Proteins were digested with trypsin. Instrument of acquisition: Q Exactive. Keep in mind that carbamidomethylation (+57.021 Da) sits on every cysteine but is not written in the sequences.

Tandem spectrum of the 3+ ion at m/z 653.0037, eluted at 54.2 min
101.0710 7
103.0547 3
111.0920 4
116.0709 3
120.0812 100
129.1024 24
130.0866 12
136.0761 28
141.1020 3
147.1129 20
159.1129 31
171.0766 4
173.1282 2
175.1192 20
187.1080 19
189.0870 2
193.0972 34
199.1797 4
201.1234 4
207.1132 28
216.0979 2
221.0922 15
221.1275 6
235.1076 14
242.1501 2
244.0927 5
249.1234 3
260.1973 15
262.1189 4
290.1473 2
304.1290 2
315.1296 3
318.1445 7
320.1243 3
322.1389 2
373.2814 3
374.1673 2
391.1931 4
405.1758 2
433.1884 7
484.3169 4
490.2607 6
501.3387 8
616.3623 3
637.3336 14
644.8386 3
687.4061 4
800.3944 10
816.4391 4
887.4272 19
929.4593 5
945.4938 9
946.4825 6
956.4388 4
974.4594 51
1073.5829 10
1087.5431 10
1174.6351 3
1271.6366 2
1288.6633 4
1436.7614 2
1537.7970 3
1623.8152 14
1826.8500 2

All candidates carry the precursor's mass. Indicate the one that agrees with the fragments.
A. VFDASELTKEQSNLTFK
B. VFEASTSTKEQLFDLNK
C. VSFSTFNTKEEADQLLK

Option: C; peptide: VSFSTFNTKEEADQLLK. b and y ions that find a matching peak: 2 for A, 2 for B and 15 for C.

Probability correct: 0.99
What each peak is: 101.0710 [immonium Q]; 120.0812 [immonium F]; 129.1024 [y1-H2O]; 130.0866 [y1-NH3]; 147.1129 [y1]; 159.1129 [a2]; 171.0766 [int(ST-H2O)]; 187.1080 [b2]; 189.0870 [int(ST)]; 207.1132 [int(SF-CO)]; 216.0979 [int(NT)]; 221.1275 [int(TF-CO)]; 235.1076 [int(SF)]; 242.1501 [int(QL)]; 244.0927 [int(DQ)]; 249.1234 [int(TF)]; 260.1973 [y2]; 262.1189 [int(FN)]; 304.1290 [int(SFS-H2O)]; 315.1296 [int(ADQ)]; 322.1389 [int(SFS)]; 373.2814 [y3]; 484.3169 [y4-NH3]; 501.3387 [y4]; 616.3623 [y5]; 644.8386 [y11++]; 687.4061 [y6]; 816.4391 [y7]; 929.4593 [y16++]; 945.4938 [y8]; 1073.5829 [y9]; 1174.6351 [y10]; 1271.6366 [y11-NH3]; 1288.6633 [y11]; 1623.8152 [y14]